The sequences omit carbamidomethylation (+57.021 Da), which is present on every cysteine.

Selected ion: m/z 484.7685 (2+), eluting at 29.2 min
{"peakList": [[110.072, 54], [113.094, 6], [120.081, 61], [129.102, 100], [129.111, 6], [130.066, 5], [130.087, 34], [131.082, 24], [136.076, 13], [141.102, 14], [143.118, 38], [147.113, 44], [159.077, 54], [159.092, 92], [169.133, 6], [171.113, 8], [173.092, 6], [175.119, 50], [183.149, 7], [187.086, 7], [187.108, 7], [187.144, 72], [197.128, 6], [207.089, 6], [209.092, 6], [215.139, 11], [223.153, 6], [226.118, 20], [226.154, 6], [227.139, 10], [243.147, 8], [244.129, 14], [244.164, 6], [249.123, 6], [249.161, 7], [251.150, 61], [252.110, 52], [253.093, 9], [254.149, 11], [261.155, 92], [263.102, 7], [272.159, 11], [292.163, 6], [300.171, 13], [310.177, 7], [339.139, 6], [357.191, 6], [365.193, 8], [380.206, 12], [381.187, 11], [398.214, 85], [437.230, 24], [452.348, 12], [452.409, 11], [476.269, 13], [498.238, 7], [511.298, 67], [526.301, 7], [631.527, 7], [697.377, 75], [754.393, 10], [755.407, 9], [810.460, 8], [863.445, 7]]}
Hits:
#1 TGLWLHNK (confidence 99%)
Formula: C45H69N13O11
Calculated monoisotopic mass: 967.5240 Da
Mass error: -1.6 ppm
Matched intensity: 69%
Bond coverage: 6 of 7
Measured neutral mass: 967.522 Da
Ions assigned: 147.113: y1; 261.155: y2; 398.214: y3; 511.298: y4; 697.377: y5; 810.460: y6; 159.077: b2; 272.159: b3; 129.102: y1-H2O; 130.087: y1-NH3; 243.147: y2-H2O; 244.129: y2-NH3; 380.206: y3-H2O; 381.187: y3-NH3; 254.149: b3-H2O; 131.082: a2; 244.164: a3; 143.118: internal GL-CO; 171.113: internal GL; 223.153: internal LH-CO; 251.150: internal LH; 252.110: internal HN; 300.171: internal LW; 357.191: internal GLW; 365.193: internal LHN; 437.230: internal WLH; 110.072: imm. H; 159.092: imm. W

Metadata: The origin of the sample is Homo sapiens. Fragmentation by HCD.